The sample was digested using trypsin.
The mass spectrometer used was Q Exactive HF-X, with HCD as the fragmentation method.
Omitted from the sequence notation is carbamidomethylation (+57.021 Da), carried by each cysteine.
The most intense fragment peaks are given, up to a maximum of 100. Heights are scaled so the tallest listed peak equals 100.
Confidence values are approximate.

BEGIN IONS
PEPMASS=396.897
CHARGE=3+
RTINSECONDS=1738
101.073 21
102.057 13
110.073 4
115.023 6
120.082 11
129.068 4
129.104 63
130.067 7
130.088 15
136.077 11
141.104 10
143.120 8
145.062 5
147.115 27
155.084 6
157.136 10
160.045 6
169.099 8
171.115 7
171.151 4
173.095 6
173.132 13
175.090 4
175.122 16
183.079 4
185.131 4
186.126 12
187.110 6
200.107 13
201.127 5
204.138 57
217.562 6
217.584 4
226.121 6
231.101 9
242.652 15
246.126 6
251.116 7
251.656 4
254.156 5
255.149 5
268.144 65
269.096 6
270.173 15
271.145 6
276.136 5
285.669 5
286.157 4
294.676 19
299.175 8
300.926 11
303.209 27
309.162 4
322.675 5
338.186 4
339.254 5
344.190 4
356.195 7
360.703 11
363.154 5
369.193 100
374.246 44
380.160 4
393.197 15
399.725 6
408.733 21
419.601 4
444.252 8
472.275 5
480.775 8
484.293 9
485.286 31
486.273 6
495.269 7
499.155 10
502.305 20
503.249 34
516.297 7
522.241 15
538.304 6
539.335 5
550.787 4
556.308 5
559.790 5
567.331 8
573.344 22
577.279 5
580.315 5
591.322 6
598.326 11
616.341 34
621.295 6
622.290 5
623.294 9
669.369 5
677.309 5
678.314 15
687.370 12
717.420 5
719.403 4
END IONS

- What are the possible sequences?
  GSKTELAQAVGK [99%]

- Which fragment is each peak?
  101.073	imm Q
102.057	imm E
129.104	y1-H2O
130.088	y1-NH3
145.062	b2
147.115	y1
186.126	y2-H2O
187.110	y2-NH3
204.138	y2
251.656	y5++
255.149	b3-H2O
271.145	int AQA
299.175	int QAV
303.209	y3
344.190	b7++
356.195	b4-H2O
374.246	y4
399.725	y8-NH3++
485.286	y5-NH3
502.305	y5
503.249	b5
556.308	y6-NH3
573.344	y6
598.326	b6-H2O
616.341	b6
669.369	b7-H2O
687.370	b7

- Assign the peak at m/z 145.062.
  What appears at m/z 145.062 is b2, namely the first 2 residues (GS), charge 1+.